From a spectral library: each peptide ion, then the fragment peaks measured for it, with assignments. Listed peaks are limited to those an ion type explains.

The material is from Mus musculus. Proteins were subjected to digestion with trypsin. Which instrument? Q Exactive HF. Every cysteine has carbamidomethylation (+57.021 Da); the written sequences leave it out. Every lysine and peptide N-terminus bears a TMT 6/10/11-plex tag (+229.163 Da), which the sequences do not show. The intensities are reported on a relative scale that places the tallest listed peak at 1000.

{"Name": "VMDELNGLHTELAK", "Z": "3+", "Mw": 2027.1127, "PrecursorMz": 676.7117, "MZ": [102.056,110.072,230.171,329.239,376.276,447.314,455.273,560.403,575.308,689.442,704.351,790.491,817.434,931.477,988.500,1073.591,1101.583], "i": [166,1000,944,134,590,235,77,143,244,118,272,172,127,105,291,79,91], "ion": ["Imm-E","Imm-H","tag ion","b1+","y1+","y2+","y6-H2O++","y3+","b3+","y4+","b4+","y5+","b5+","b6+","b7+","a8+","b8+"]}
Chance of being right: 99%

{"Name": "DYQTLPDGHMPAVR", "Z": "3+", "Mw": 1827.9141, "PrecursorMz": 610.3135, "MZ": [101.072,110.072,136.076,141.103,167.093,169.097,175.119,195.088,213.087,230.170,269.106,300.138,310.115,326.128,345.198,407.168,425.252,442.278,480.266,508.261,538.210,573.319,608.324,636.319,709.374,719.357,737.368,767.399,850.450,882.427,979.478], "i": [102,775,131,133,133,223,455,262,151,808,98,110,159,99,446,157,225,809,196,620,172,401,275,1000,246,383,592,532,143,127,339], "ion": ["Imm-Q","Imm-H","Imm-Y","PA-CO internal","GH-CO internal","PA internal","y1+","GH internal","PD internal","tag ion","HM internal","MPA internal","DGH internal","GHM internal","b1+","PDGH internal","y4-NH3+","y4+","a2+","b2+","PDGHM internal","y5+","a3+","b3+","a4+","b4-H2O+","b4+","y7+","b5+","y8+","y9+"]}
Chance of being right: 99%